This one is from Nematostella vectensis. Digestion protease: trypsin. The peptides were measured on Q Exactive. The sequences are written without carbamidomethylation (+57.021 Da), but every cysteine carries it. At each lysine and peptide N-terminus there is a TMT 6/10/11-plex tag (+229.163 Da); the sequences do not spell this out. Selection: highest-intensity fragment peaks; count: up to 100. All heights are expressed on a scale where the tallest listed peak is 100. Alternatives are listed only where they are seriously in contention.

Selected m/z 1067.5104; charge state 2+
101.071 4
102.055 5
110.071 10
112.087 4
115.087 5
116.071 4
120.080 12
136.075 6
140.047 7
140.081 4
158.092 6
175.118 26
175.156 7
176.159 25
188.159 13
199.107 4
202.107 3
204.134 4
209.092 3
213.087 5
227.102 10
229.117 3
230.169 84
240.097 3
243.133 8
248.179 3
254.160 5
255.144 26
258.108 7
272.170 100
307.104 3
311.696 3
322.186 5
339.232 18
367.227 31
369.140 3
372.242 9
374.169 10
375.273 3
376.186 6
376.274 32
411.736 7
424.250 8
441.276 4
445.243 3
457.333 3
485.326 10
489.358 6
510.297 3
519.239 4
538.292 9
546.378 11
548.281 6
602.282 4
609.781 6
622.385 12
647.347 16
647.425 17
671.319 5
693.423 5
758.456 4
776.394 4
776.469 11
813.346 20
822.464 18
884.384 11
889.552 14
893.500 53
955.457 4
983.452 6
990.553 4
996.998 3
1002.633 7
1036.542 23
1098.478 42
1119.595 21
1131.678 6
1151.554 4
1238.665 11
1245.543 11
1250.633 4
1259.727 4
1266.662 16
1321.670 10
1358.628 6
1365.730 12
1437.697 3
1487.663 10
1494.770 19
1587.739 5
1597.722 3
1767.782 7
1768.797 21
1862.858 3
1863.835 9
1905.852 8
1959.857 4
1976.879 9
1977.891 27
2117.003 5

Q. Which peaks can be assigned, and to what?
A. 102.055 -> E immonium, 110.071 -> H immonium, 112.087 -> R-NH3 immonium, 120.080 -> F immonium, 158.092 -> y1-NH3, 175.118 -> y1, 230.169 -> tag ion, 254.160 -> y2-H2O, 255.144 -> y2-NH3, 272.170 -> y2, 339.232 -> a1, 367.227 -> b1, 374.169 -> internal FEP, 376.186 -> internal DFL, 424.250 -> b2, 510.297 -> a3, 538.292 -> b3, 548.281 -> y4, 647.347 -> y5, 776.394 -> y6, 813.346 -> b5, 884.384 -> b6, 955.457 -> a7, 983.452 -> b7, 1036.542 -> y8, 1098.478 -> b8, 1151.554 -> y9, 1245.543 -> b9, 1250.633 -> y10, 1321.670 -> y11, 1358.628 -> b10, 1487.663 -> b11, 1767.782 -> y15, 1862.858 -> b14

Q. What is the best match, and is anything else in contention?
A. HGNCDAVDFLEVFEPR - secure

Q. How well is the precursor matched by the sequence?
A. The deviation from the calculated m/z of 1067.5149 is -4.2 ppm.

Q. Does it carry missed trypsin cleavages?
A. None were missed.